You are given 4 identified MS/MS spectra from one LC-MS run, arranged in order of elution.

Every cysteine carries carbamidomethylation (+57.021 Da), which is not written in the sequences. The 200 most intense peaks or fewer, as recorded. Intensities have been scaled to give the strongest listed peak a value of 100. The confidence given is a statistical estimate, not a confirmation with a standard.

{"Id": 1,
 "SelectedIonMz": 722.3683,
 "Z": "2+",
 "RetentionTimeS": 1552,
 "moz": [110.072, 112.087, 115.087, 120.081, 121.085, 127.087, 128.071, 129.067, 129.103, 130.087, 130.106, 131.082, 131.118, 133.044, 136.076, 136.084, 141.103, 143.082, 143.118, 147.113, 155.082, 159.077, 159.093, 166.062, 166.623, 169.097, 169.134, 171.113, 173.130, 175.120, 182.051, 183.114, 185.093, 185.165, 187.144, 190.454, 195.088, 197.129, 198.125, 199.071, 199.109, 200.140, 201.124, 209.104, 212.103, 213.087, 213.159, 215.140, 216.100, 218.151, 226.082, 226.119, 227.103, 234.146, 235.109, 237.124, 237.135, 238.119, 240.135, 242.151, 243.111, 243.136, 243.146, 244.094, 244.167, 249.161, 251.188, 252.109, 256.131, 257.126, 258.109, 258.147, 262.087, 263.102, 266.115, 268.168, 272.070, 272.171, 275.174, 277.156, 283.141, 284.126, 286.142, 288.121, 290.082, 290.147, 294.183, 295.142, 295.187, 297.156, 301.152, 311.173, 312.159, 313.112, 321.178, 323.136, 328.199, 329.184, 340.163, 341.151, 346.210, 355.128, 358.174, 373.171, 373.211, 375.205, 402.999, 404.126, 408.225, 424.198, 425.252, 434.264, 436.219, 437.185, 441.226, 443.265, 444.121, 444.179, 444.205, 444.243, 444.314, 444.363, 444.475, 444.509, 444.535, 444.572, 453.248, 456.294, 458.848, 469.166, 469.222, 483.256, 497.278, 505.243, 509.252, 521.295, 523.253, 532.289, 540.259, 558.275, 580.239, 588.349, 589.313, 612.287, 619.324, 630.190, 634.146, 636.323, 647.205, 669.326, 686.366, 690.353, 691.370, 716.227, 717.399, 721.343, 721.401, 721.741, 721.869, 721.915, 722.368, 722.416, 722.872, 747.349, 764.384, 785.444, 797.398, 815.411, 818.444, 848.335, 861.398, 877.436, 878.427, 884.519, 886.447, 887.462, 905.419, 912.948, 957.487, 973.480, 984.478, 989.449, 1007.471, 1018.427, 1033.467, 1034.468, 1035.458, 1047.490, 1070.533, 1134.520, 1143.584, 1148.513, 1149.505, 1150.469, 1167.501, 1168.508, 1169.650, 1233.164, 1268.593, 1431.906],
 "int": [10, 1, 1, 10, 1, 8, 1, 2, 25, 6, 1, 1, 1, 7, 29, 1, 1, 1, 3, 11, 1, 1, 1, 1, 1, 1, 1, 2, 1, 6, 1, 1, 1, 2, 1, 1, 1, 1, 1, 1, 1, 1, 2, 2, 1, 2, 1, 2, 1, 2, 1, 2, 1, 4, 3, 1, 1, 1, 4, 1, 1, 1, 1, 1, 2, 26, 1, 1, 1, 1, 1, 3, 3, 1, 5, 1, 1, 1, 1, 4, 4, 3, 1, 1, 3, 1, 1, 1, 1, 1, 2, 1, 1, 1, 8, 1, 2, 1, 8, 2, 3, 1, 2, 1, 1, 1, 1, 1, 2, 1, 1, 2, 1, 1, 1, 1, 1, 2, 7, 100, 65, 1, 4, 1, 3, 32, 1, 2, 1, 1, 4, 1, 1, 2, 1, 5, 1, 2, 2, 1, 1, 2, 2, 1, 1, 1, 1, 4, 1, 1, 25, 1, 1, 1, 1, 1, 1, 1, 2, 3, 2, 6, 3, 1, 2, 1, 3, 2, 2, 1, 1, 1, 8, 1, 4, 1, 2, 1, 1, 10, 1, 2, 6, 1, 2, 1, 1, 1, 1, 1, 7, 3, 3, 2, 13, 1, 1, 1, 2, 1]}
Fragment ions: 147.113 -> y1 +K, 218.151 -> y2 +A, 346.210 -> y3 +Q, 532.289 -> y4 +W, 589.313 -> y5 +G, 686.366 -> y6 +P, 815.411 -> y7 +E, 886.447 -> y8 +A, 973.480 -> y9 +S, 1143.584 -> y11 +GL, 301.152 -> b2 +(+43.01)-EK, 358.174 -> b3 +G, 129.103 -> y1-18, 130.087 -> y1-17, 200.140 -> y2-18, 201.124 -> y2-17, 328.199 -> y3-18, 329.184 -> y3-17, 797.398 -> y7-18, 283.141 -> b2-18, 284.126 -> b2-17, 340.163 -> b3-18, 341.151 -> b3-17, 453.248 -> b4-18, 722.368 -> precursor(2+), 159.093 -> Imm-W, 130.106 -> y1-18+i, 722.872 -> precursor(2+)+i
Rank 1: (+43.01)-EKGLSAEPGWQAK [high, 99%]
Modified residues: carbamylation on the N-terminus
Elemental formula: C63H98N18O21
Error: +4.6 ppm

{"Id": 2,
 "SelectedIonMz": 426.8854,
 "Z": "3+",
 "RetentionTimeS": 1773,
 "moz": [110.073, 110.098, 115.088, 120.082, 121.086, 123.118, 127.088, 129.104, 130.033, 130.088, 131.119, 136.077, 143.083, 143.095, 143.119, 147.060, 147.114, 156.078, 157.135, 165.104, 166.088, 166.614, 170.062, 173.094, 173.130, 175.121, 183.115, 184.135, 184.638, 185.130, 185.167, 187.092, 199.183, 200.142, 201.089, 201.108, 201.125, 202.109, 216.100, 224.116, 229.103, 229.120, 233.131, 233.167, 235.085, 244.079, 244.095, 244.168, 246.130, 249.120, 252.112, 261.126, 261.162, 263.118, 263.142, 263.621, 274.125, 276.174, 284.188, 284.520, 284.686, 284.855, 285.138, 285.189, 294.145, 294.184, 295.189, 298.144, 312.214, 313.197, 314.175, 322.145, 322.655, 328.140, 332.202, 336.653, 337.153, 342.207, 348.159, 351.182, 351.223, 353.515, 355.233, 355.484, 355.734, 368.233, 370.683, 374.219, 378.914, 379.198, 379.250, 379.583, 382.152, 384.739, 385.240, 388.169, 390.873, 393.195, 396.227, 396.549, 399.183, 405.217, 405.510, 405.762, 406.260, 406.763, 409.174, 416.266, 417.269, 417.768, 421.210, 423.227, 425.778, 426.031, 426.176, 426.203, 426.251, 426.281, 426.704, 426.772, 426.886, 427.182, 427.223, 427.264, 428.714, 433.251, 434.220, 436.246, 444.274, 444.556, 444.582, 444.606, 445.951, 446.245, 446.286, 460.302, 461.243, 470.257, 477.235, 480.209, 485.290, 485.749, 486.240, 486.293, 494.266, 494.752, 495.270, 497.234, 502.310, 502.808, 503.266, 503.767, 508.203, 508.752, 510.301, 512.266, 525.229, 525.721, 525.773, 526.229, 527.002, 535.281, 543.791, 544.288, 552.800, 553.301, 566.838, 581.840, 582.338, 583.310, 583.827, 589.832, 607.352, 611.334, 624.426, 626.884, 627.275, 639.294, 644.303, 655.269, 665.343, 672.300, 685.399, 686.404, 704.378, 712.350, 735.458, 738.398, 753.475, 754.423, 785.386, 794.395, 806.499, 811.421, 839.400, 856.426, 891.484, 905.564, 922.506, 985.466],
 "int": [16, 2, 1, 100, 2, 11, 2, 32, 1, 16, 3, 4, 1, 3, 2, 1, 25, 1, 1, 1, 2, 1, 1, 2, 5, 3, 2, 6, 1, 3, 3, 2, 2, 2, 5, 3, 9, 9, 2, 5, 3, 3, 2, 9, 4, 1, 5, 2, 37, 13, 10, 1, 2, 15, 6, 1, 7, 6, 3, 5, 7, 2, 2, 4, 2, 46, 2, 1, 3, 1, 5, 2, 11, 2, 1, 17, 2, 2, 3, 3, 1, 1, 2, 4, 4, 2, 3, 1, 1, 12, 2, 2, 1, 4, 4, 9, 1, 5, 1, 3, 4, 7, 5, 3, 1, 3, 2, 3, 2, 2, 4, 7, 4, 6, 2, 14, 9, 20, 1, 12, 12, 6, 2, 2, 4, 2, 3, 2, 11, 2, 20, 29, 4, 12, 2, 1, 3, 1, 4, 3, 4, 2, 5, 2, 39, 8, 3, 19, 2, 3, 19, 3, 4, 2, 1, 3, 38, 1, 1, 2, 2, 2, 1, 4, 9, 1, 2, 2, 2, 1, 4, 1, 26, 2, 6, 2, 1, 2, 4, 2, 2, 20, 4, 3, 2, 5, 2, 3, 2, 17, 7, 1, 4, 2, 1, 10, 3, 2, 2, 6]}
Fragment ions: 147.114 -> y1 +K, 294.184 -> y2 +F, 423.227 -> y3 +E, 494.266 -> y4 +A, 607.352 -> y5 +I, 754.423 -> y6 +F, 891.484 -> y7 +H, 446.245 -> y7(2+), 503.266 -> y8(2+) +N, 552.800 -> y9(2+) +V, 274.125 -> b2 +(+43.01)-MV, 388.169 -> b3 +N, 525.229 -> b4 +H, 263.118 -> b4(2+), 672.300 -> b5 +F, 336.653 -> b5(2+), 785.386 -> b6 +I, 393.195 -> b6(2+), 856.426 -> b7 +A, 428.714 -> b7(2+), 985.466 -> b8 +E, 129.104 -> y1-18, 130.088 -> y1-17, 276.174 -> y2-18, 405.217 -> y3-18, 477.235 -> y4-17, 494.752 -> y8-17(2+), 543.791 -> y9-18(2+), 544.288 -> y9-17(2+), 508.203 -> b4-17, 655.269 -> b5-17, 328.140 -> b5-17(2+), 839.400 -> b7-17, 147.060 -> a1, 246.130 -> a2, 497.234 -> a4, 644.303 -> a5, 421.210 -> precursor-17(3+), 426.886 -> precursor(3+), 157.135 -> internal IA-28, 173.094 -> internal AE-28, 185.130 -> internal IA, 201.089 -> internal AE, 224.116 -> internal NH-28, 233.167 -> internal FI-28, 252.112 -> internal NH, 261.162 -> internal FI, 285.138 -> internal HF, 314.175 -> internal IAE, 332.202 -> internal FIA, 348.159 -> internal AEF, 351.182 -> internal VNH, 399.183 -> internal NHF, 461.243 -> internal FIAE, 512.266 -> internal NHFI, 110.073 -> Imm-H, 120.082 -> Imm-F, 121.086 -> Imm-F+i, 263.621 -> b4(2+)+i, 295.189 -> y2+i, 337.153 -> b5(2+)+i, 427.223 -> precursor(3+)+i, 495.270 -> y4+i, 503.767 -> y8(2+)+i, 526.229 -> b4+i, 553.301 -> y9(2+)+i
Rank 1: (+43.01)-MVNHFIAEFK [high, 99%]
Modified residues: carbamylation on the N-terminus
Elemental formula: C59H87N15O15S
Error: +9.1 ppm

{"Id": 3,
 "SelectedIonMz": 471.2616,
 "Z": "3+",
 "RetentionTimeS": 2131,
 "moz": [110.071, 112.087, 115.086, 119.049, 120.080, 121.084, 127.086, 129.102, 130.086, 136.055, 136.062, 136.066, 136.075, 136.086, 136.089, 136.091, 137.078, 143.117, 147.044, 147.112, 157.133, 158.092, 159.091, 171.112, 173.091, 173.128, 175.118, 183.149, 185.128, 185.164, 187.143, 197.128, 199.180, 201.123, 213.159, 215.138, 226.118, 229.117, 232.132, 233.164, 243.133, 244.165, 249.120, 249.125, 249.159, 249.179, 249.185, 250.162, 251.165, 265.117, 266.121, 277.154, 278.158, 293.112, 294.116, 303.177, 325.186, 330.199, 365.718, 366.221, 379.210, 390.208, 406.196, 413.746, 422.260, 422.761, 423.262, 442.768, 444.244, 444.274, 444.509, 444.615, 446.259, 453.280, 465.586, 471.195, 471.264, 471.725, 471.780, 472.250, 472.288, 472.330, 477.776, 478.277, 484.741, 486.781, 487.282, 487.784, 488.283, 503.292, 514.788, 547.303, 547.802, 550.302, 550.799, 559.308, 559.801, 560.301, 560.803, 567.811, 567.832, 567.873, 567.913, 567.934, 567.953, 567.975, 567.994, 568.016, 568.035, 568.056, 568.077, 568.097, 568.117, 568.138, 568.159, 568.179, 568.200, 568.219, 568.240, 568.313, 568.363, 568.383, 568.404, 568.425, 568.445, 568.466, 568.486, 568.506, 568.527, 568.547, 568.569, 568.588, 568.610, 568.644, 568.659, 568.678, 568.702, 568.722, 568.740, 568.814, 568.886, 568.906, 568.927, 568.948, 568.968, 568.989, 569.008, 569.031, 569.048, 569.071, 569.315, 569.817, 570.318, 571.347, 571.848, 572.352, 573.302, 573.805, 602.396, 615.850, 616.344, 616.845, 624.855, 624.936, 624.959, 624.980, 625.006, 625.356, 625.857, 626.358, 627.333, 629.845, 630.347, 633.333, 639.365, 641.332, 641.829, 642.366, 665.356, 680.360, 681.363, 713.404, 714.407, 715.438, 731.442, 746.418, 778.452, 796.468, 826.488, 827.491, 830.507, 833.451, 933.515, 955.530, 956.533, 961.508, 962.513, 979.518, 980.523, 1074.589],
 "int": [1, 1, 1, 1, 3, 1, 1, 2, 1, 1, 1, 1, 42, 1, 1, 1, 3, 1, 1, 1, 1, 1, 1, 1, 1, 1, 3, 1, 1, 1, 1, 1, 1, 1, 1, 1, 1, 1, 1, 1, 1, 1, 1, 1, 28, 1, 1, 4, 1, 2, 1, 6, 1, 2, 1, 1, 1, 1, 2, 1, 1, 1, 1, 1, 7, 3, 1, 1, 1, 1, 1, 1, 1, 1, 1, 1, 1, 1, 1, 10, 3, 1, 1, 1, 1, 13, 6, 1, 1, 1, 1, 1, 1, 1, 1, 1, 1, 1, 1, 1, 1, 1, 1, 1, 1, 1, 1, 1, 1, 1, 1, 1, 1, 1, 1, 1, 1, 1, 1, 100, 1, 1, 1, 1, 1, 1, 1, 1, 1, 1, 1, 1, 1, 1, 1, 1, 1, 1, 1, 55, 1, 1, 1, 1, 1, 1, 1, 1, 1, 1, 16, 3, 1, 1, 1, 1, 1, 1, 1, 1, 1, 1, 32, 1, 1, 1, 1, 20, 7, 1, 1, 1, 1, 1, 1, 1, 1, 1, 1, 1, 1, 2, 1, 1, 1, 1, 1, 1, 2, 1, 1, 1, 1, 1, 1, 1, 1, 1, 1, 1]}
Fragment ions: 175.118 -> y1 +R, 390.208 -> y3 +QS, 503.292 -> y4 +I, 365.718 -> y6(2+) +LN, 422.260 -> y7(2+) +L, 486.781 -> y8(2+) +E, 568.313 -> y9(2+) +Y, 379.210 -> y9(3+), 624.855 -> y10(2+) +I, 277.154 -> b2 +YI, 158.092 -> y1-17, 713.404 -> y6-17, 826.488 -> y7-17, 413.746 -> y7-17(2+), 955.530 -> y8-17, 477.776 -> y8-18(2+), 559.308 -> y9-18(2+), 559.801 -> y9-17(2+), 615.850 -> y10-18(2+), 616.344 -> y10-17(2+), 249.159 -> a2, 465.586 -> precursor-17(3+), 471.264 -> precursor(3+), 215.138 -> internal EL-28, 243.133 -> internal EL, 112.087 -> Imm-R-17, 136.075 -> Imm-Y, 250.162 -> a2+i, 251.165 -> a2+2i, 278.158 -> b2+i, 366.221 -> y6(2+)+i, 422.761 -> y7(2+)+i, 423.262 -> y7(2+)+2i, 478.277 -> y8-18(2+)+i, 487.282 -> y8(2+)+i, 487.784 -> y8(2+)+2i, 488.283 -> y8(2+)+3i, 560.301 -> y9-17(2+)+i, 560.803 -> y9-17(2+)+2i, 616.845 -> y10-17(2+)+i, 714.407 -> y6-17+i, 827.491 -> y7-17+i, 956.533 -> y8-17+i
Rank 1: YIYELLNIQSR [high, 99%]
Modified residues: none
Elemental formula: C65H102N16O19
Error: +8.7 ppm

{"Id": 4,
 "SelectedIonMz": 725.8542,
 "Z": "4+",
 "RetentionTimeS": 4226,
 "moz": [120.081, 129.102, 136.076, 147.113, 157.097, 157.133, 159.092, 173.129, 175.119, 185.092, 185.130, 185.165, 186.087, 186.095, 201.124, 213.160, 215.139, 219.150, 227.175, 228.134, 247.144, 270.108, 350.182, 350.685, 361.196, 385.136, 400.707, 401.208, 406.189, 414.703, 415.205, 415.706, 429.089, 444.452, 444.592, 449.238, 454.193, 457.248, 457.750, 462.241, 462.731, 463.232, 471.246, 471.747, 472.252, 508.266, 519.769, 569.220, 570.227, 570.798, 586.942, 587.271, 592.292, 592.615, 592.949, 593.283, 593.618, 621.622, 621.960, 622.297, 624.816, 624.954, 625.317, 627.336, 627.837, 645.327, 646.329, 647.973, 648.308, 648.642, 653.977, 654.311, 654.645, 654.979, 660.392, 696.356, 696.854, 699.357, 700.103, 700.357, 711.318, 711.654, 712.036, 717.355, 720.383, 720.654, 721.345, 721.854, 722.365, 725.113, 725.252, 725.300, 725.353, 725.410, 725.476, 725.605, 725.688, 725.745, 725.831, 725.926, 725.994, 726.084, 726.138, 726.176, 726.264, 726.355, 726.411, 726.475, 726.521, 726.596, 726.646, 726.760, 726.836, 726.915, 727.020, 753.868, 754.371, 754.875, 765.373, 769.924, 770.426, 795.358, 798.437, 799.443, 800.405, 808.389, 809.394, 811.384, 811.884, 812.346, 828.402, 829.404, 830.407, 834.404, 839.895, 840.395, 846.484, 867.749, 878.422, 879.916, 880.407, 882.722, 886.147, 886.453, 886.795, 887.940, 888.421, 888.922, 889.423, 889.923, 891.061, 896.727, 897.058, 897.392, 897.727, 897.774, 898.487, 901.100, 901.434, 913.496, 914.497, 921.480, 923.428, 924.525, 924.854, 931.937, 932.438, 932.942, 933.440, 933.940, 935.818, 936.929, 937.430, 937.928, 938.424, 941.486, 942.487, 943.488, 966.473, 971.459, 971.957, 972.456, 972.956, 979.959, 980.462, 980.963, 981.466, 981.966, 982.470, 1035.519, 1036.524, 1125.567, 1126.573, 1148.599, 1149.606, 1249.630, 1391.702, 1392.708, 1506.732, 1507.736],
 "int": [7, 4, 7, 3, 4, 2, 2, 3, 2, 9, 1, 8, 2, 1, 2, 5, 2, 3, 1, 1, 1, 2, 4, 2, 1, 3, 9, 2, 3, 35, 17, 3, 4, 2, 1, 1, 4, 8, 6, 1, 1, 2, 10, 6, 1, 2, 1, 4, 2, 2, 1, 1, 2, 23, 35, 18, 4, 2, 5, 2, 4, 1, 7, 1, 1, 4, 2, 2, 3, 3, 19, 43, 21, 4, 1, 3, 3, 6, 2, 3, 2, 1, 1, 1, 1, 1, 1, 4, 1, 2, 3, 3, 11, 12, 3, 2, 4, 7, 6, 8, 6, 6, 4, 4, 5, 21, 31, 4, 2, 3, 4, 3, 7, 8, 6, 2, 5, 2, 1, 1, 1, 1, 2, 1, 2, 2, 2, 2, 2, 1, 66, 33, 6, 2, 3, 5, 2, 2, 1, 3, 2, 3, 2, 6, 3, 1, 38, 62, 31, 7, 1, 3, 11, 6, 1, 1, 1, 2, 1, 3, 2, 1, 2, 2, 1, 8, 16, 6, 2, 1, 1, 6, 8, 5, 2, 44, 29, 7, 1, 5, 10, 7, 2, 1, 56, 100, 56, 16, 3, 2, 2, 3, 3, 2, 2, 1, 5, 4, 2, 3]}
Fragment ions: 175.119 -> y1 +R, 361.196 -> y2 +W, 508.266 -> y3 +F, 645.327 -> y4 +H, 808.389 -> y5 +Y, 921.480 -> y6 +L, 1035.519 -> y7 +N, 1148.599 -> y8 +L, 1391.702 -> y10 +GW, 696.356 -> y10(2+), 1506.732 -> y11 +N(+0.98), 753.868 -> y11(2+), 811.384 -> y12(2+) +D, 839.895 -> y13(2+) +G, 888.421 -> y14(2+) +P, 592.615 -> y14(3+), 931.937 -> y15(2+) +S, 621.622 -> y15(3+), 980.462 -> y16(2+) +P, 653.977 -> y16(3+), 185.092 -> b2 +SP, 699.357 -> b6, 350.182 -> b6(2+), 828.402 -> b7 +E, 414.703 -> b7(2+), 941.486 -> b8 +I, 471.246 -> b8(2+), 519.769 -> b9(2+) +P, 1125.567 -> b10 +S, 923.428 -> y15-17(2+), 971.459 -> y16-18(2+), 971.957 -> y16-17(2+), 406.189 -> b7-17(2+), 462.241 -> b8-18(2+), 462.731 -> b8-17(2+), 157.097 -> a2, 800.405 -> a7, 913.496 -> a8, 721.345 -> precursor-18(4+), 228.134 -> internal LN, 270.108 -> internal PGD, 385.136 -> internal PGDN(+0.98), 454.193 -> internal PSPGD, 569.220 -> internal PSPGDN(+0.98), 120.081 -> Imm-F, 136.076 -> Imm-Y, 159.092 -> Imm-W, 350.685 -> b6(2+)+i, 415.205 -> b7(2+)+i, 415.706 -> b7(2+)+2i, 463.232 -> b8-17(2+)+i, 471.747 -> b8(2+)+i, 472.252 -> b8(2+)+2i, 570.227 -> internal PSPGDN(+0.98)+i, 592.949 -> y14(3+)+i, 593.283 -> y14(3+)+2i, 593.618 -> y14(3+)+3i, 646.329 -> y4+i, 654.311 -> y16(3+)+i, 654.645 -> y16(3+)+2i, 654.979 -> y16(3+)+3i, 696.854 -> y10(2+)+i, 700.357 -> b6+i, 809.394 -> y5+i, 811.884 -> y12(2+)+i, 829.404 -> b7+i, 830.407 -> b7+2i, 840.395 -> y13(2+)+i, 888.922 -> y14(2+)+i, 889.423 -> y14(2+)+2i, 889.923 -> y14(2+)+3i, 914.497 -> a8+i, 932.438 -> y15(2+)+i, 932.942 -> y15(2+)+2i, 933.440 -> y15(2+)+3i, 942.487 -> b8+i, 943.488 -> b8+2i, 972.456 -> y16-17(2+)+i, 972.956 -> y16-17(2+)+2i, 980.963 -> y16(2+)+i, 981.466 -> y16(2+)+2i, 981.966 -> y16(2+)+3i, 1126.573 -> b10+i, 1149.606 -> y8+i, 1392.708 -> y10+i
Rank 1: SPRPFNEIPSPGDN(+0.98)GWLNLYHFWR [high, 99%]
Modified residues: deamidation on N14
Elemental formula: C136H186N36O36
Error: +1.6 ppm

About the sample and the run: Taxonomy: Homo sapiens. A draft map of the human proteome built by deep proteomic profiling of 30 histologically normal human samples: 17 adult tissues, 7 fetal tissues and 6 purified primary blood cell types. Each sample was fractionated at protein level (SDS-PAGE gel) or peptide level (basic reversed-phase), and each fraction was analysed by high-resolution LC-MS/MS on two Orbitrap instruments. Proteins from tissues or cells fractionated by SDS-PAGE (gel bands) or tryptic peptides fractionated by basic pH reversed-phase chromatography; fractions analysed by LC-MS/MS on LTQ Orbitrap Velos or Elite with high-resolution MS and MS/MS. The sample: clinical group: histologically normal; time: adult; material: adrenal gland; extract: SDS-PAGE gel protein fractionation; method: gel fractionation, LTQ Orbitrap Velos; fraction: 04. Protein cleavage by trypsin. For these spectra the fragmentation method was HCD.